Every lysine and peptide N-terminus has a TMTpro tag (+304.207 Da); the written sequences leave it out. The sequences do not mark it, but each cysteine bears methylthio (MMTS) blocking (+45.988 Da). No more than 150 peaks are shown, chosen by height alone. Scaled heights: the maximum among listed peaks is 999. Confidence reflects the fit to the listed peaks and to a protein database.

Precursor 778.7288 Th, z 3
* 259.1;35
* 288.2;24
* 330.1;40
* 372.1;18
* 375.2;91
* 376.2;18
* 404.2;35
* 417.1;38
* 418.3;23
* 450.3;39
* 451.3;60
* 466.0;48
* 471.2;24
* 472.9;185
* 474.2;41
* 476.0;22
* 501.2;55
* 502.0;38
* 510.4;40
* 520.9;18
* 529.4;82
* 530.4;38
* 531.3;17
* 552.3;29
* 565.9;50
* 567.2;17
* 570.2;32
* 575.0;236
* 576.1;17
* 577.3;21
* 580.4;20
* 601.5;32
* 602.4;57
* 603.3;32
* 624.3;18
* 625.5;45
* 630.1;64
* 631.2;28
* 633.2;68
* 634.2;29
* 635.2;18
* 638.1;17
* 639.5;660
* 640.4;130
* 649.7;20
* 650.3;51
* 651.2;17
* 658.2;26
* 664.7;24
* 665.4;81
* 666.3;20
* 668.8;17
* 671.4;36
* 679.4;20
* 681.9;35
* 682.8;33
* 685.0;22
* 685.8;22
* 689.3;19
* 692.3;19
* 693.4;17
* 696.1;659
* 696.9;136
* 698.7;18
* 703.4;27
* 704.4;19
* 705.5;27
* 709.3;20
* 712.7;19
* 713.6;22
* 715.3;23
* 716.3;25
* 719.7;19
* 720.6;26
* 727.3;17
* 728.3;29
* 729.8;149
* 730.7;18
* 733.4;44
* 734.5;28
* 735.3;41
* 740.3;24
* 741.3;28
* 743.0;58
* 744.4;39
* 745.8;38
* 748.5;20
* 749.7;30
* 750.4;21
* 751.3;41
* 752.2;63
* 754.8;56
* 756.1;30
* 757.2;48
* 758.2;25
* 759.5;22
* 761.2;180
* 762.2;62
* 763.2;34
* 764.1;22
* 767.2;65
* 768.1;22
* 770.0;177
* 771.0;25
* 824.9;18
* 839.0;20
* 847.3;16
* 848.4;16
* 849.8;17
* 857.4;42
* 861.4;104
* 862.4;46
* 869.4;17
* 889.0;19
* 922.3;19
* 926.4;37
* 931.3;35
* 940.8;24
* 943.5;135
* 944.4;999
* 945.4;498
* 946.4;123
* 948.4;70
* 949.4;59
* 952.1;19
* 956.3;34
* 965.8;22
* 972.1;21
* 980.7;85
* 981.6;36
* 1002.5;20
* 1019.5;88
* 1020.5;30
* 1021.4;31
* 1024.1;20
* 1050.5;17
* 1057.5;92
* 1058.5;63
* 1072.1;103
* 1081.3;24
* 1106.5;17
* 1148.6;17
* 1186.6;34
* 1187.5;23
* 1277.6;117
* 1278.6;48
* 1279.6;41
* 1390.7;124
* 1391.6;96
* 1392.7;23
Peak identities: 288.2 [y2] | 375.2 [y3] | 474.2 [y4] | 944.4 [y8] | 472.9 [y8(2+)] | 1057.5 [y9] | 529.4 [y9(2+)] | 1186.6 [y10] | 404.2 [b1] | 861.4 [b6] | 948.4 [b7] | 1019.5 [b8] | 1148.6 [b9] | 575.0 [b9(2+)] | 1277.6 [b10] | 639.5 [b10(2+)] | 1390.7 [b11] | 696.1 [b11(2+)] | 980.7 [b16(2+)] | 926.4 [y8-H2O] | 376.2 [y3+i] | 862.4 [b6+i] | 945.4 [y8+i] | 1020.5 [b8+i] | 1058.5 [y9+i] | 1187.5 [y10+i] | 1278.6 [b10+i] | 1391.6 [b11+i]
Top hit: VGDGDLSAEEIPEN[Deamidated]EVSLR
How sure: very likely
Mods: deamidation on N14; Molecular formula: C92[13C]7H161N23[15N]2O39; Calculated mass: 2333.1559 Da; Precursor mass error: +3.7 ppm; Intensity explained: 50%; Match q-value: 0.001; From protein: Ribosomal RNA processing protein 1 homolog B (RRP1B, Q14684); Protein's organism: Homo sapiens; Residues the ladder does not order: G2-L6, P12-E15, L18-R19

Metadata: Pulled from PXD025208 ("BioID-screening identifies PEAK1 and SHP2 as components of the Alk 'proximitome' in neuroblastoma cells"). Source organism: Homo sapiens. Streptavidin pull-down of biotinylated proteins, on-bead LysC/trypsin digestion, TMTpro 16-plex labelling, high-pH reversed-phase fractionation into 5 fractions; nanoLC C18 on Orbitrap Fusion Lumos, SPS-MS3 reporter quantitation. Experimental condition: strain: neuroblastoma cell line expressing inducible ALK-BirA*; material: cells; extract: streptavidin pull-down of biotinylated proteins. Digestion: trypsin. The measurements used Orbitrap Fusion Lumos as the mass spectrometer and CID for fragmentation. The fragment scans are low resolution (about ±0.5 m/z).